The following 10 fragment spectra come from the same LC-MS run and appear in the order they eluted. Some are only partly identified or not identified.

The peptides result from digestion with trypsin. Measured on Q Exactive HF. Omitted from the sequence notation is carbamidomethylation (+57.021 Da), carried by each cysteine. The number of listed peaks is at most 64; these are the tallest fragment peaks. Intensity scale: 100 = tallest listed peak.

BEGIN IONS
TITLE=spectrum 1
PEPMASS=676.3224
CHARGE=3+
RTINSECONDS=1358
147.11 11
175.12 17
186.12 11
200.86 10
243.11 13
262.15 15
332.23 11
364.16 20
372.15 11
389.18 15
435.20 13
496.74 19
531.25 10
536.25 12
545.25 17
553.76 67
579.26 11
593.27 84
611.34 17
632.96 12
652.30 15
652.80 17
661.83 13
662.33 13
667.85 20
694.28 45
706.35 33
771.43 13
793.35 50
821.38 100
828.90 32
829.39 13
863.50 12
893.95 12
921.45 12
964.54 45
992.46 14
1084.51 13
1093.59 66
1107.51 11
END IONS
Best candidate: IGVHHYNGNNVDLGTACGK as its M+1 isotope
Estimated confidence: very strong, 98%
Formula: C85H132N28O28S
Neutral mass: 2025.945 Da (M+1 peak)
Peaks accounted for: {"y1": 147.11, "y2-H2O": 186.12, "y3": 364.16, "y4": 435.20, "b9 2+": 496.74, "y5": 536.25, "b10-NH3 2+": 545.25, "b10 2+": 553.76, "y6": 593.27, "b12-NH3 2+": 652.30, "b12-NH3 2+ isotope": 652.80, "y7": 706.35, "y8": 821.38, "b9": 992.46}

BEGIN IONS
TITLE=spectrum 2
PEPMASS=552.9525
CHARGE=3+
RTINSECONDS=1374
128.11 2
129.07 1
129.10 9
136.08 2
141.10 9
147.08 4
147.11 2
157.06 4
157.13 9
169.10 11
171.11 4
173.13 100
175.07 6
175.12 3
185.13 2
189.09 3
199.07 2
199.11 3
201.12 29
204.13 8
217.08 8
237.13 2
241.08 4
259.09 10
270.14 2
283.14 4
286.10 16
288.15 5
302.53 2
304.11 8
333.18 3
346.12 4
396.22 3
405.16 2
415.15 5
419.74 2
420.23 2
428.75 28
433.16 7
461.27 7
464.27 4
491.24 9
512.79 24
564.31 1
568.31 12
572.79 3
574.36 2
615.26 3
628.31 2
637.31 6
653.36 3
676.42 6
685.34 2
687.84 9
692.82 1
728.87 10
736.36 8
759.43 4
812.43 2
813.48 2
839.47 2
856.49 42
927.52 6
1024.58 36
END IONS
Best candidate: ALPTESDEHPKIYR as its M+1 isotope
Estimated confidence: strong, 90%
Formula: C73H114N20O24
Neutral mass: 1655.836 Da (M+1 peak)
Peaks accounted for: {"Y immonium": 136.08, "a2": 157.13, "y1": 175.12, "b2": 185.13, "y12 3+": 491.24, "y9 2+": 572.79, "y10-H2O 2+": 628.31, "y10 2+": 637.31, "y5": 676.42, "y11 2+": 687.84, "y12 2+": 736.36, "y6": 813.48}

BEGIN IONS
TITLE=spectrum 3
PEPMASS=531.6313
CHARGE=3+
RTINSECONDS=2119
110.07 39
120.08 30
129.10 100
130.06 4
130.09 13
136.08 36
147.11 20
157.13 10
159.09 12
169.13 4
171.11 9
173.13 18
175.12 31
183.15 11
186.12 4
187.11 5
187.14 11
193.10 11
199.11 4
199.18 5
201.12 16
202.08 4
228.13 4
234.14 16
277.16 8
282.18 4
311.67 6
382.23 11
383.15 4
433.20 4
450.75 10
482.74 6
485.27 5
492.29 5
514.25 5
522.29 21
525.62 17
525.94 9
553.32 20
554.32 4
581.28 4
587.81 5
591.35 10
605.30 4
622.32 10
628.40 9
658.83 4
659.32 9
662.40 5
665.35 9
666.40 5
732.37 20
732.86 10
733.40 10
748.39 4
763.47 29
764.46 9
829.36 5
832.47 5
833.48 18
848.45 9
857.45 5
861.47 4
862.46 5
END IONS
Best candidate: KGGEIHLNDPLAISK as its M+1 isotope
Estimated confidence: very strong, 99%
Formula: C70H118N20O22
Neutral mass: 1591.872 Da (M+1 peak)
Peaks accounted for: {"H immonium": 110.07, "y1-H2O": 129.10, "y1-NH3": 130.09, "y1": 147.11, "b2": 186.12, "y4-NH3 2+": 201.12, "y2": 234.14, "internal PLA": 282.18, "b6 2+": 311.67, "b9 2+": 482.74, "b5": 485.27, "parent-NH3 3+": 525.62, "y10 2+": 554.32, "b11 2+": 587.81, "b6-NH3": 605.30, "b6": 622.32, "y6": 628.40}

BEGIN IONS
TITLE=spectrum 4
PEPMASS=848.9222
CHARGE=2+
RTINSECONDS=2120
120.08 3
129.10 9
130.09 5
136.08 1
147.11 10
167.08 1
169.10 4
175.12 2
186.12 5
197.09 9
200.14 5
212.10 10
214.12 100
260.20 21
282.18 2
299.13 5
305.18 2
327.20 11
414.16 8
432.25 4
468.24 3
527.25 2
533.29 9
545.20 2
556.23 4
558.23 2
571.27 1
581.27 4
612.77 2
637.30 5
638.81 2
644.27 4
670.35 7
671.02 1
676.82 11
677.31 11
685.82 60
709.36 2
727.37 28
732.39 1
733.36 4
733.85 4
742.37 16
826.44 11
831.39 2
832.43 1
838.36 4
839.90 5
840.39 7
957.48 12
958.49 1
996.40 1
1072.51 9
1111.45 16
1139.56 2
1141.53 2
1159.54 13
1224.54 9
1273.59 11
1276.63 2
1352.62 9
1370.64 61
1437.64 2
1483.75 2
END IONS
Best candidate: not identified
Neutral mass: 1695.830 Da

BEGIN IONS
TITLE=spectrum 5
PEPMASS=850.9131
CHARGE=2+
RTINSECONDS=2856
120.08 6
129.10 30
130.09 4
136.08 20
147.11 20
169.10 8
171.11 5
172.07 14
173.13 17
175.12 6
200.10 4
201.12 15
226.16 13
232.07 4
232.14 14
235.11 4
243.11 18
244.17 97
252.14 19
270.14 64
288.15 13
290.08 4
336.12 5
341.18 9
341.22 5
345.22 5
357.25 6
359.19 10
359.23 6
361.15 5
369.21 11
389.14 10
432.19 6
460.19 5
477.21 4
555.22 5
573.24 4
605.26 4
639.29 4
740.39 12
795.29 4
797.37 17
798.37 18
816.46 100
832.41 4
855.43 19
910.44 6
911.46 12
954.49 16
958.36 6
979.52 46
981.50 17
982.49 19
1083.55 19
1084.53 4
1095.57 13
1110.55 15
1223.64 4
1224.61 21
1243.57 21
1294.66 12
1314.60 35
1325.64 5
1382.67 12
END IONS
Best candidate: LGM(ox)GTNMYPSSSLLGR as its M+1 isotope
Estimated confidence: very strong, 99%
Formula: C71H118N20O24S2
Neutral mass: 1699.812 Da (M+1 peak)
Peaks accounted for: {"Y immonium": 136.08, "b2": 171.11, "y1": 175.12, "y2": 232.14, "internal SSL-H2O": 270.14, "internal SSL": 288.15, "y3": 345.22, "b6-NH3": 573.24, "y8": 816.46, "y9": 979.52, "y10": 1110.55, "y11": 1224.61, "y12": 1325.64, "y13": 1382.67}

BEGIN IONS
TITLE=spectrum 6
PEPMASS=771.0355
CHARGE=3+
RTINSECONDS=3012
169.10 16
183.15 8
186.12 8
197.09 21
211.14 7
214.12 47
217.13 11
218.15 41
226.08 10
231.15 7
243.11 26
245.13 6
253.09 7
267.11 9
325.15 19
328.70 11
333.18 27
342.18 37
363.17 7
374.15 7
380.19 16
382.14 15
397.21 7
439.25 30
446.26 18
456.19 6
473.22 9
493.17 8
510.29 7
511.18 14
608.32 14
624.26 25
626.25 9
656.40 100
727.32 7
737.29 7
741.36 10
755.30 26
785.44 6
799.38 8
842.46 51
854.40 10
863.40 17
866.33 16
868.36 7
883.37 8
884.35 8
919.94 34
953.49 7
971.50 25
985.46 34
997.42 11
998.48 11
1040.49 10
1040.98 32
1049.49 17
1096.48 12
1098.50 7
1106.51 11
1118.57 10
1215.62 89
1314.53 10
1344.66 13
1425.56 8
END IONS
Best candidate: VNQMIEDFEPFEGESLLDAK
Estimated confidence: strong, 85%
Formula: C102H155N23O36S
Neutral mass: 2310.085 Da
Peaks accounted for: {"a2": 186.12, "b2-NH3": 197.09, "b2": 214.12, "y2": 218.15, "b3-NH3": 325.15, "y3": 333.18, "b3": 342.18, "internal NQM": 374.15, "y4": 446.26, "b4-NH3": 456.19, "b4": 473.22, "y13 2+": 741.36, "y15-H2O 2+": 854.40, "y15 2+": 863.40, "y16 2+": 919.94, "y17 2+": 985.46, "y18-H2O 2+": 1040.49, "y18-NH3 2+": 1040.98, "y18 2+": 1049.49, "y19 2+": 1106.51}

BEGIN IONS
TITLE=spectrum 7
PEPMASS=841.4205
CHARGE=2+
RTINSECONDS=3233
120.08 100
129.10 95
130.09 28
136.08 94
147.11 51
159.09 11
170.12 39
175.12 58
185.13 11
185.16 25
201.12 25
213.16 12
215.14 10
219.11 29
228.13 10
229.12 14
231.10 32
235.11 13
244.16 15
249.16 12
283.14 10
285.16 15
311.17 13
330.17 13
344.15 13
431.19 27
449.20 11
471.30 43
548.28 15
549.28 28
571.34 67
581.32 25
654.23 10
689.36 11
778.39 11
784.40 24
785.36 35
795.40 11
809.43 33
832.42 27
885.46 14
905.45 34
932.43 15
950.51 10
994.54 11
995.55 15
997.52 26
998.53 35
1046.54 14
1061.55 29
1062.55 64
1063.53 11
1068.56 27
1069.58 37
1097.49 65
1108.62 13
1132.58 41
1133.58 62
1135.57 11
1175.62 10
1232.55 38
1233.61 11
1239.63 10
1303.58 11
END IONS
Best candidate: FATEVAGVQDLGM(ox)LGR as its M+2 isotope
Estimated confidence: moderate, 75%
Neutral mass: 1680.826 Da (M+2 peak)
Peaks accounted for: {"F immonium": 120.08, "y1": 175.12, "b2": 219.11, "internal VAG": 228.13, "internal GVQ": 285.16, "internal TEV": 330.17, "b4-H2O": 431.19, "b4": 449.20, "b5": 548.28, "y5": 549.28, "y8": 905.45, "y10": 1061.55, "y10 isotope": 1062.55, "y11": 1132.58, "y11 isotope": 1133.58}

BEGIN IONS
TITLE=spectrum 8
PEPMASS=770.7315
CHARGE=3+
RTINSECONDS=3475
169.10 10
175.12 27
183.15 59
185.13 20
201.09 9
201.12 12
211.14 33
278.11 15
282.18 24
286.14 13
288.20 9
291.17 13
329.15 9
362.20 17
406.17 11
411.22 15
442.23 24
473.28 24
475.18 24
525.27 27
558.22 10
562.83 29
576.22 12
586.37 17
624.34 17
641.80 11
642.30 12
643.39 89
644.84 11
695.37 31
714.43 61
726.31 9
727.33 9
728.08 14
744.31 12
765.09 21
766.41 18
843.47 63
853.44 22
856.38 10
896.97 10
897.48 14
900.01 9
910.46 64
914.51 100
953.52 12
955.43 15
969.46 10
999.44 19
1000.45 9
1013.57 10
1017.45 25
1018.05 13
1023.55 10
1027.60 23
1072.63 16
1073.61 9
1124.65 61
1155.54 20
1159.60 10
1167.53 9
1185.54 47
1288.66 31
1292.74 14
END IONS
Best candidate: LAAGEPDFDTPAPIAEAGINAIR as its M+1 isotope
Estimated confidence: very strong, 99%
Formula: C102H161N27O34
Neutral mass: 2309.173 Da (M+1 peak)
Peaks accounted for: {"internal PA": 169.10, "y1": 175.12, "internal PI-CO": 183.15, "b2": 185.13, "internal AE": 201.09, "internal PI": 211.14, "internal API": 282.18, "y2": 288.20, "internal AAGE": 329.15, "internal PIAE": 411.22, "b5": 442.23, "y4": 473.28, "internal PDFD": 475.18, "y11 2+": 562.83, "y5": 586.37, "y6": 643.39, "y7": 714.43, "y8": 843.47, "y9-NH3": 897.48, "y9": 914.51, "b10-H2O": 999.44, "b10": 1017.45, "y10": 1027.60, "y11": 1124.65, "b12-H2O": 1167.53, "b12": 1185.54, "y13": 1292.74}

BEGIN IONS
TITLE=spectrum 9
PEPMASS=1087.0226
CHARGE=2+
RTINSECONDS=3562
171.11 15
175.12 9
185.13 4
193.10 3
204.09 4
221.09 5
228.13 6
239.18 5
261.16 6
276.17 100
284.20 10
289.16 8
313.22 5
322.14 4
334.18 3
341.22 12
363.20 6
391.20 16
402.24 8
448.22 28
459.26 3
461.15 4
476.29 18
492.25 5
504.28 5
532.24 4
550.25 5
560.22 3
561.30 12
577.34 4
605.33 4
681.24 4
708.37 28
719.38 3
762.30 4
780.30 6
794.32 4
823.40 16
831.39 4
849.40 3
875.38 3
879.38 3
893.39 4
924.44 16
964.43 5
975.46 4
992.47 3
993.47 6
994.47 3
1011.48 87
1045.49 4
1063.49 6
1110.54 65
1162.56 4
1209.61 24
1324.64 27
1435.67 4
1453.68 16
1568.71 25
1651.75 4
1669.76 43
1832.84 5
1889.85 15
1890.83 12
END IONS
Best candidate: GILGYTEDDVVSTDFIGD(me)SR
Estimated confidence: weak, 50%
Close rivals: GILGYTEDDVVSTDFIGDSR(me) - very weak, 20%; GILGYTDEDVVSTDFIGDSR(me) - very weak, 15%
Neutral mass: 2172.031 Da
Peaks accounted for (best match): {"b2": 171.11, "y1": 175.12, "internal GY-CO": 193.10, "internal GY": 221.09, "internal FI": 261.16, "b3": 284.20, "a4": 313.22, "internal GYT": 322.14, "internal LGY": 334.18, "b4": 341.22, "y3": 391.20, "y4": 448.22, "internal TEDD": 461.15, "a5": 476.29, "b5": 504.28, "y5": 561.30, "a6": 577.34, "b6": 605.33, "y6": 708.37, "y7": 823.40, "b8-H2O": 831.39, "b8": 849.40, "y8": 924.44, "b9": 964.43, "y9": 1011.48, "b10-H2O": 1045.49, "b10": 1063.49, "y10": 1110.54, "b11": 1162.56, "y11": 1209.61, "y12": 1324.64, "y14": 1568.71, "y15-H2O": 1651.75, "y15": 1669.76, "y16": 1832.84, "y17": 1889.85}

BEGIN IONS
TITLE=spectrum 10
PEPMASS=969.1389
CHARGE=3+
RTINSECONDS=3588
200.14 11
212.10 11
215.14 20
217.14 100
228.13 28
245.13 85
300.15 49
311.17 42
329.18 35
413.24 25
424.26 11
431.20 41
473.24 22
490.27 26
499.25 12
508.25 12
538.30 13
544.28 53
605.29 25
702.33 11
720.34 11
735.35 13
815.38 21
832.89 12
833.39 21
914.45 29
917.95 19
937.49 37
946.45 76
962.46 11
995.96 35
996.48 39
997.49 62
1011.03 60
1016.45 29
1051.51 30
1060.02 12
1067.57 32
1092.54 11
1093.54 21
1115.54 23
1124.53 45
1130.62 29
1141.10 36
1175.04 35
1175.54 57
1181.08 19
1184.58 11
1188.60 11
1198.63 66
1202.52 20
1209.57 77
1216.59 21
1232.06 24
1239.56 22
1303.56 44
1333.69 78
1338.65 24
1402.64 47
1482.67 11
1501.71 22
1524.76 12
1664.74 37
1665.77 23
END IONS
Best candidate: MILDAIEQVGGIYVVTADHGNAEDM(ox)VK as its M+1 isotope
Estimated confidence: very strong, 99%
Formula: C125H202N32O43S2
Neutral mass: 2904.395 Da (M+1 peak)
Peaks accounted for: {"internal QV-CO": 200.14, "a2": 217.14, "internal QV": 228.13, "b2": 245.13, "internal LDA": 300.15, "internal ILDA": 413.24, "y8-H2O 2+": 431.20, "b4": 473.24, "y4": 508.25, "b5": 544.28, "y15 2+": 832.89, "y15 2+ isotope": 833.39, "b8": 914.45, "y17 2+": 917.95, "y18 2+": 946.45, "y19 2+": 995.96, "y9": 1016.45, "y20-NH3 2+": 1051.51, "y20 2+": 1060.02, "y21-CH4SO 2+": 1092.54, "y21-H2O 2+": 1115.54, "y21 2+": 1124.53, "y22 2+": 1181.08, "y11": 1202.52, "y23 2+": 1216.59, "y12-CH4SO": 1239.56, "y12": 1303.56, "y13": 1402.64, "y14": 1501.71, "y15": 1664.74}